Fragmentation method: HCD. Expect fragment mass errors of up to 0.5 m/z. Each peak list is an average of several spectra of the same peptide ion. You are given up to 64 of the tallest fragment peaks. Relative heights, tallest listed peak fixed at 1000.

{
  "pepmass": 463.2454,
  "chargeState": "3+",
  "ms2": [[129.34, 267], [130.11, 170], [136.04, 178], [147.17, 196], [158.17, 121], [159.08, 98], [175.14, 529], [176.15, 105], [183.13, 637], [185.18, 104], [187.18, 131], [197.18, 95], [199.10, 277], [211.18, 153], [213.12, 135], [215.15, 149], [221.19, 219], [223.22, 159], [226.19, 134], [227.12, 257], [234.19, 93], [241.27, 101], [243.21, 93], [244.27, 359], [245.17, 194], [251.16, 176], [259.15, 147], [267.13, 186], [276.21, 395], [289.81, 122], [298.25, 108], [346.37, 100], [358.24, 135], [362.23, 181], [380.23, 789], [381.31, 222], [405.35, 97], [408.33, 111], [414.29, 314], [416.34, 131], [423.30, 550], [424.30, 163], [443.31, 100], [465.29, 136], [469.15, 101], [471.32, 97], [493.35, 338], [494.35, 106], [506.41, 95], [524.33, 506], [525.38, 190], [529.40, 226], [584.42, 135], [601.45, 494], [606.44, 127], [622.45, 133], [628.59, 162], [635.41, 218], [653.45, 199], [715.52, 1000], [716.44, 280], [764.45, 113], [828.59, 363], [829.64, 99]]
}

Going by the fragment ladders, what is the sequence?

Precursor record: m/z 463.2454 | charge 3+ | neutral mass 1386.714 Da.

y ions in order from the C-terminus, measured from water plus a proton (19.018):
y1 175.14: +156.12 = R
y2 276.21: +101.07 = T
y3 423.30: +147.09 = F
y4 524.33: +101.03 = T
y5 653.45: +129.12 = E
End of the y ladder to MH+: 734.27 = a gap (residues unknown)

b ladder as read from the N-terminus, with a proton (1.007) as the base:
b2 243.21: +242.20 = a gap (could be E + L/I, or K/Q + N, in either order)
b3 380.23: +137.02 = H
b4 493.35: +113.12 = L/I
b5 606.44: +113.09 = L/I

From b 606.44, y 653.45 and the neutral mass: 128.84 = E

Together the steps give <gap 242.20>HLLEETFTR, with each open stretch written as its mass. L is written for L/I.

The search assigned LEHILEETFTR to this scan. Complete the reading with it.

The gap of 242.20 is LE, calculated 242.127.
Peptide mass: 1386.714 Da (calculated).

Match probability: 99%
Peak assignments:
| m/z | ion |
|---|---|
| 380.23 | b3+ |
| 423.30 | y3+ |
| 175.14 | y1+ |
| 524.33 | y4+ |
| 276.21 | y2+ |
| 493.35 | b4+ |
| 381.31 | b3+ isotope |
| 653.45 | y5+ |
| 525.38 | y4+ isotope |
| 362.23 | b3-H2O+ |
| 424.30 | y3+ isotope |
| 215.15 | a2+ |
| 259.15 | y2-NH3+ |
| 465.29 | a4+ |
| 606.44 | b5+ |
| 158.17 | y1-NH3+ |
| 494.35 | b4+ isotope |
| 243.21 | b2+ |